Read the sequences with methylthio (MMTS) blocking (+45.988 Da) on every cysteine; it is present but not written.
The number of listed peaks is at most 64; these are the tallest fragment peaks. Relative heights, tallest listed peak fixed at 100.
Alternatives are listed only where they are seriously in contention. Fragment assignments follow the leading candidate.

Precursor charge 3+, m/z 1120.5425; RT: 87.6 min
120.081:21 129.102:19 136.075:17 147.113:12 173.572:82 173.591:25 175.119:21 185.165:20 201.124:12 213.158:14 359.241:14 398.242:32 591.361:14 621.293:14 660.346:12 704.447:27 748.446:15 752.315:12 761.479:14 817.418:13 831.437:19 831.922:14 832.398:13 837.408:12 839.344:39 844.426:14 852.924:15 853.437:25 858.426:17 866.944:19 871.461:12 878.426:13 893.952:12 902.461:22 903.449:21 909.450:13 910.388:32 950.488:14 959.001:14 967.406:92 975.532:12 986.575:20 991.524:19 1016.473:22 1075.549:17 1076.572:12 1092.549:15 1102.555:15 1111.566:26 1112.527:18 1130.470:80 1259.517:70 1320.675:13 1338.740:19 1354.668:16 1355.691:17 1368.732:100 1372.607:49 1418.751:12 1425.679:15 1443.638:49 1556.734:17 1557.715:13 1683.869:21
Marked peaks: 175.119 y1, 359.241 y3, 752.315 y6, 839.344 y7, 910.388 y8, 967.406 y9, 1130.470 y10, 1259.517 y11, 1372.607 y12, 1443.638 y13, 1556.734 y14, 213.158 b2, 591.361 b6, 704.447 b7, 761.479 b8, 986.575 b11, 660.346 b14^2, 1418.751 b15, 831.437 b17^2, 866.944 b18^2, 902.461 b19^2, 959.001 b20^2, 1557.715 b31^2, 858.426 b18-NH3^2, 893.952 b19-NH3^2, 950.488 b20-NH3^2, 185.165 a2, 136.075 imm Y
Sequences that fit:
1. VLGAHILGPGAGEM[Oxidation]VNEAALALEYGASCEDIAR | 99%
PTMs: oxidation on M14; Precursor error: +1.8 ppm; Bond coverage: 21 of 32; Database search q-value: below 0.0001; Species: Mus musculus; Neutral mass: 3358.606 Da; Residues the ladder does not order: V1-L2, G3-I6, P9-A11, G12-M14, N16-E17, C28-D30

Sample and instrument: Species: Mus musculus. Sample conditions: material: lacrimal gland; strain: BALB/c; health: healthy control; time: 38 weeks of age; extract: urea lysate, S-Trap tryptic digest. The protein sample was treated with trypsin for digestion. The peptide ions were fragmented by HCD; the mass spectrometer was Orbitrap Fusion ETD.